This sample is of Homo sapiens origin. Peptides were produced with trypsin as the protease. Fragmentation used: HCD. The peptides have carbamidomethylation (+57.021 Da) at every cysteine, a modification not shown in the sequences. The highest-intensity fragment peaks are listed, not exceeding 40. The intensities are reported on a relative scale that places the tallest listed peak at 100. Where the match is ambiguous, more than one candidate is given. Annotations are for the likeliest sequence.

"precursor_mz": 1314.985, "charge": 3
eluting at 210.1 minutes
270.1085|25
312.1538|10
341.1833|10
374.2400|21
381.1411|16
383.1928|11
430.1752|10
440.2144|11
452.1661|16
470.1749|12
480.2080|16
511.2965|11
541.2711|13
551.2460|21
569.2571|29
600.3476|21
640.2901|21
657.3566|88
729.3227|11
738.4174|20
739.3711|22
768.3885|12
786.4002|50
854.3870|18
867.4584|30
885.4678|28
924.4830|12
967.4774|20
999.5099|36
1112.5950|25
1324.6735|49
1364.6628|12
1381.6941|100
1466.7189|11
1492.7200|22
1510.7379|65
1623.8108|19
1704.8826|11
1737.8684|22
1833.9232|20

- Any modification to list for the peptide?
  No, nothing to report.

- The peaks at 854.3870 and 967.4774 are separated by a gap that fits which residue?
  The distance between the peaks is 113.0904, which fits the residue mass of leucine or isoleucine (L/I), 113.0841.

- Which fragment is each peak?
  y4 (374.24), y7 +GPE (657.36), y8 +E (786.40), y9 +V (885.47), y10 +N (999.51), y11 +L (1112.60), y13 +PD (1324.67), y14 +G (1381.69), y15 +E (1510.74), y16 +I (1623.81), y17 +N (1737.87), b6 (569.26), b7 +A (640.29), b9 +VD (854.39), b10 +L (967.48), b14 (1364.66), b17 +INI (1704.88), b18 +E (1833.92), y8-H2O (768.39), y9-H2O (867.46), y15-H2O (1492.72), b6-H2O (551.25), int(GPD) (270.11), int(PDV) (312.15), int(PDVA) (383.19), int(PSMN) (430.18), int(PDLN) (440.21)

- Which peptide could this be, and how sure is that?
  1) AEGPDVAVDLPKGDINIEGPSMNIEGPDLNVEGPEGGLK: 0.99

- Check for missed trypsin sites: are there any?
  1 skipped, after K12.

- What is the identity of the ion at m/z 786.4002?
  m/z 786.4002: y8, the last 8 residues (EGPEGGLK), charge 1+.

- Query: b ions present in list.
  b6, b7, b9, b10, b14, b17 and b18.

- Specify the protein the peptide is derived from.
  Neuroblast differentiation-associated protein AHNAK (AHNAK, Q09666), residues 3489 to 3527.